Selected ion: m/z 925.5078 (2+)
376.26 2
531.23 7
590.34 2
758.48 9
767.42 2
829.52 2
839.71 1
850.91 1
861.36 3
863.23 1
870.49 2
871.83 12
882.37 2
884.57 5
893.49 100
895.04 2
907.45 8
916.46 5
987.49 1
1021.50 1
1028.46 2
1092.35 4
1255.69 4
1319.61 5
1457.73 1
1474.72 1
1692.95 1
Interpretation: (tmt)-VSDGM(ox)QASAPATLK(tmt)
Match probability: 0.99
PTMs: a TMT 6/10/11-plex tag on the N-terminus, oxidation on M5 and a TMT 6/10/11-plex tag on K14
Formula: C73[13C]8H138N18[15N]2O26S
Calculated monoisotopic mass: 1849.0021 Da
Backbone bonds with an ion: 5 of 13
Source protein: Chondroitin sulfate proteoglycan 4 (Cspg4, Q8VHY0)
Location: 643-656
Protein's organism: Mus musculus
Neutral mass: 1849.001 Da
Identified fragments: 376.26 y1 | 531.23 b3 | 590.34 y3 | 758.48 y5 | 829.52 y6 | 1021.50 b8 | 1092.35 b9 | 1319.61 y11 | 1457.73 b13-NH3 | 1474.72 b13

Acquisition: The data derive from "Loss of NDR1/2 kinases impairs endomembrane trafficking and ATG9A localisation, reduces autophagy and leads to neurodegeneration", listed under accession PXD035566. Organism(s): Mus musculus. Protease used: trypsin. These are CID spectra acquired on Orbitrap Eclipse. Low-resolution MS/MS; allow 0.5 m/z on fragment masses.